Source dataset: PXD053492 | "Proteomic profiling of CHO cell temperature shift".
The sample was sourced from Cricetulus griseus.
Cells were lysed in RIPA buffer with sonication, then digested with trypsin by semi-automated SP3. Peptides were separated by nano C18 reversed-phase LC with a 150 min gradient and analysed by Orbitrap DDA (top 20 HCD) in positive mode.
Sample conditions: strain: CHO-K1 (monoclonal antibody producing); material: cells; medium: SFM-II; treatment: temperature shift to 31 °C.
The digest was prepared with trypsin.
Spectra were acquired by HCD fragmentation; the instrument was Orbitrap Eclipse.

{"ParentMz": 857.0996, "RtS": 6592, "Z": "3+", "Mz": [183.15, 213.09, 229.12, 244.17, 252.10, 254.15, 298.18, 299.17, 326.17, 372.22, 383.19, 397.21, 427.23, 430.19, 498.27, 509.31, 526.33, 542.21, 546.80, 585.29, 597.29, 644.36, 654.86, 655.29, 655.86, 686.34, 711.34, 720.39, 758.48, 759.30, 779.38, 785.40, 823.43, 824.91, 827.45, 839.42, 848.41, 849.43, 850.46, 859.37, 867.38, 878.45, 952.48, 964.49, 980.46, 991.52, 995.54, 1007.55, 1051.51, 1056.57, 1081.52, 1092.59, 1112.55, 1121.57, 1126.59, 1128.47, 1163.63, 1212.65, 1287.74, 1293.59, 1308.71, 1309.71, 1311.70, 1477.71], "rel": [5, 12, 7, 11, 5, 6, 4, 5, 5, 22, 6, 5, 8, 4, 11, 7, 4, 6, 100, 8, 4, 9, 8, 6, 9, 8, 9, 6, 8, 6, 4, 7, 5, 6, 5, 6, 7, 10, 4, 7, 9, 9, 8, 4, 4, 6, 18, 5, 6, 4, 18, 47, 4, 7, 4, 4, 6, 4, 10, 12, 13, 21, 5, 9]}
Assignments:
244.17  y2 +PK
585.29  y5 +PDE
686.34  y6 +T
785.40  y7 +V
995.54  y9 +PL
498.27  y9^2
1092.59  y10 +P
546.80  y10^2
1163.63  y11 +A
299.17  b4
427.23  b5 +Q
1081.52  b11
1293.59  b13 +PD
1477.71  b15 +IA
213.09  internal PD
229.12  internal DI
298.18  internal VTP
326.17  internal LPD
397.21  internal PDIA
542.21  internal PGEEE
655.29  internal PGEEEL
Suggested sequence: GAGLQPGEEELPDIAPPLVTPDEPK
How sure: probable
Next best: none close
Chemical formula: C114H181N27O40
Monoisotopic mass: 2568.2959 Da
Bond coverage: 11 of 24
Order not shown by the fragments: G1-L4, P6-L11, P12-D13, P17-L18, P21-E23, P24-K25